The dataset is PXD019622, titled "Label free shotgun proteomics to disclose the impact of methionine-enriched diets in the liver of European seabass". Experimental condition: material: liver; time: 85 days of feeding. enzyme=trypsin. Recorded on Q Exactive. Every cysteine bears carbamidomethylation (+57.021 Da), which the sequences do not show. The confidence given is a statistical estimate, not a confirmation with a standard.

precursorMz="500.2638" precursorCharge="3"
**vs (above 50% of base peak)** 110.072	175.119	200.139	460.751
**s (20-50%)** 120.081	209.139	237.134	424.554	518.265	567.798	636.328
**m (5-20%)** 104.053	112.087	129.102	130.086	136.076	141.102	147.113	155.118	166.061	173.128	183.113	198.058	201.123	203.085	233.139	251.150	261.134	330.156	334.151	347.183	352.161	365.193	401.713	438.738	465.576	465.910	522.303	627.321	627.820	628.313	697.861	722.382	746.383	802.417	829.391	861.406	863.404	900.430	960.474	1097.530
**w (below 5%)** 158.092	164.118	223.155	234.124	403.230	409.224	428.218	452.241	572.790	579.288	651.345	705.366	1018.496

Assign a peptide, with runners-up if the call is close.
  NIHVDTPYRIDR - 99%

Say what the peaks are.
110.07 [immonium H], 200.14 [a2+], 460.75 [y7++], 175.12 [y1+], 567.80 [y9++], 636.33 [y10++], 209.14 [int(HV-CO)], 424.55 [y10+++], 518.27 [y8++], 237.13 [int(HV)], 136.08 [immonium Y], 347.18 [b3-H2O+], 352.16 [int(HVD)], 365.19 [b3+], 802.42 [y6-NH3+], 627.82 [y10-NH3++], 251.15 [int(IH)], 112.09 [immonium R-NH3], 627.32 [y10-H2O++], 401.71 [y6-NH3++], 403.23 [y3+], 1018.50 [y8-NH3+], 705.37 [y5-NH3+], 452.24 [y7-NH3++], 158.09 [y1-NH3+], 223.16 [int(IH-CO)], 579.29 [b5+]